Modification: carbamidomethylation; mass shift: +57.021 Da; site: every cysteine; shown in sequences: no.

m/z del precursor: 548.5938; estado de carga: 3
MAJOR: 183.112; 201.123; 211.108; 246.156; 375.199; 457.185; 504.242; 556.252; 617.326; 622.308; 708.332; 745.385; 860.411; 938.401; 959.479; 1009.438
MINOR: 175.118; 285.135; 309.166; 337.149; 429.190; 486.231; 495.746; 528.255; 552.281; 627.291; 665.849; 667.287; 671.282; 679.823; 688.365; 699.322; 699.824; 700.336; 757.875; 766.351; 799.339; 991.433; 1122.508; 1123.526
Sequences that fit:
  EVGDFHVN(deam)GALEEAR	0.99
Modifications: deamidation on N8
Calculated mass: 1642.7587 Da
Cleavages seen: 12 of 14
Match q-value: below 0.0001
Protein: Cysteine synthase (cysK, A0A0D8FVF2)
Taxon: Ferrimicrobium acidiphilum
Precursor neutral mass: 1642.760 Da
Order not fixed by the main ion series: E1-V2, F5-H6
Assignments: 708.332 y13(2+), 504.242 y4, 1009.438 b10-H2O, 860.411 y8, 201.123 a2, 938.401 b9-H2O, 959.479 y9, 622.308 y11(2+), 617.326 y5, 375.199 y3, 745.385 y7, 457.185 int GDFH, 211.108 b2-H2O, 246.156 y2, 766.351 b7-H2O, 679.823 y12(2+), 309.166 y5(2+), 688.365 y6, 667.287 b6-H2O, 285.135 int FH, 175.118 y1, 699.824 y13-H2O(2+) iso1, 486.231 y4-H2O, 699.322 y13-H2O(2+)

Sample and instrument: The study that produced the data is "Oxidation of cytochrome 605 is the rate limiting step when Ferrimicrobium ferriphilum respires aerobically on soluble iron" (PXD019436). Sample source (organism): Ferrimicrobium acidiphilum DSM 19497. Sample details: strain: DSM 19497; material: cells. Proteolysis: trypsin. Acquisition details: instrument Orbitrap Fusion, fragmentation HCD.